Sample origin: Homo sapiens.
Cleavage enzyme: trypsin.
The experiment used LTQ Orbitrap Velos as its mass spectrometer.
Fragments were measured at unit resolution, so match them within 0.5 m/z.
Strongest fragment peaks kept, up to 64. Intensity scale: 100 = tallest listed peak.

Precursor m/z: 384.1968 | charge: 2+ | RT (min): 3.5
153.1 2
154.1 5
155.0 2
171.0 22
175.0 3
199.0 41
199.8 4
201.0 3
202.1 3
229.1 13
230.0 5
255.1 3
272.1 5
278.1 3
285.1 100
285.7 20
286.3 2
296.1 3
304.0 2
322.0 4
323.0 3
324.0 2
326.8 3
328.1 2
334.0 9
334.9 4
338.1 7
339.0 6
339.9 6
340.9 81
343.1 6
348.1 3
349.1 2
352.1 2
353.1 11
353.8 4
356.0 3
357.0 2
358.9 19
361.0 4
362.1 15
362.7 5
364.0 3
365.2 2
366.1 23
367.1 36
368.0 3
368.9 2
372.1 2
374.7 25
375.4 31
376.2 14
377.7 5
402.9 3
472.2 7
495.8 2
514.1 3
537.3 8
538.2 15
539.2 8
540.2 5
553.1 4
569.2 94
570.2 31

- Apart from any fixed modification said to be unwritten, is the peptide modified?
  None to report.

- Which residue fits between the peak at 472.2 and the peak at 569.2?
  gap=97.0; residue=proline (P); residue mass=97.1

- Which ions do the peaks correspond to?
  175.0 is y1 +R; 272.1 is y2 +P; 472.2 is y4 +PC; 569.2 is y5 +P; 285.1 is y5²⁺; 199.0 is b2 +TP; 296.1 is b3 +P; 255.1 is y2-NH3; 278.1 is b3-H2O; 171.0 is a2; 375.4 is precursor-H2O²⁺; 570.2 is y5 13C

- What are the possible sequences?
  TPPPCPR
Estimated probability: 0.99
Runners-up: none close

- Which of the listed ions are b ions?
  b2 and b3.

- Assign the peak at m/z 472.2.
  m/z 472.2 is assigned as y4, that is, the last 4 residues (PCPR), charge 1+.

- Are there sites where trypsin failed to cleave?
  Missed cleavages: none.

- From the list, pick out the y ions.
  y1, y2, y4 and y5.